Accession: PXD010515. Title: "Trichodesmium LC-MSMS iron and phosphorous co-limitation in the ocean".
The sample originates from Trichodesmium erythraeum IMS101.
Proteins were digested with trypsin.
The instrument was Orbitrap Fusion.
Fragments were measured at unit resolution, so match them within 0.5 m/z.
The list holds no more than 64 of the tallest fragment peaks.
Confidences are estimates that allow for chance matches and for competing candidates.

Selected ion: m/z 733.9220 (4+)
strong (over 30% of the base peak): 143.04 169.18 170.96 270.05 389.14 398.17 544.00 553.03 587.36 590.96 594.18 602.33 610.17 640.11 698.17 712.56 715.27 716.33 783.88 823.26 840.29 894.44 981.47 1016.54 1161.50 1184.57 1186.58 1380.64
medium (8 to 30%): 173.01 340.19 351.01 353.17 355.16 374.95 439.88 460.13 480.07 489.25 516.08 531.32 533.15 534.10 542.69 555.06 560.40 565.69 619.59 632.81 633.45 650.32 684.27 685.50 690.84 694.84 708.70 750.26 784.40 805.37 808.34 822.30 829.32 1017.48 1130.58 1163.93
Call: GIVIGAPPSTGPIATTAEIGISTILAAANKK 99%
Modifications: none; Formula: C131H226N34O41; Matched intensity: 29%; Bond coverage: 13 of 30; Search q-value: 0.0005; Neutral mass: 2931.659 Da
Annotation: 389.14 (y3 +NKK), 460.13 (y4 +A), 531.32 (y5 +A), 602.33 (y6 +A), 715.27 (y7 +L), 1016.54 (y10 +STI), 565.69 (y11²⁺ +I), 1186.58 (y12 +G), 650.32 (y13²⁺ +I), 750.26 (y15²⁺ +AE), 170.96 (b2 +GI), 270.05 (b3 +V), 353.17 (b8²⁺), 143.04 (a2), 355.16 (a4), 808.34 (b18-H2O²⁺ or y25³⁺), 1017.48 (y10 isotope)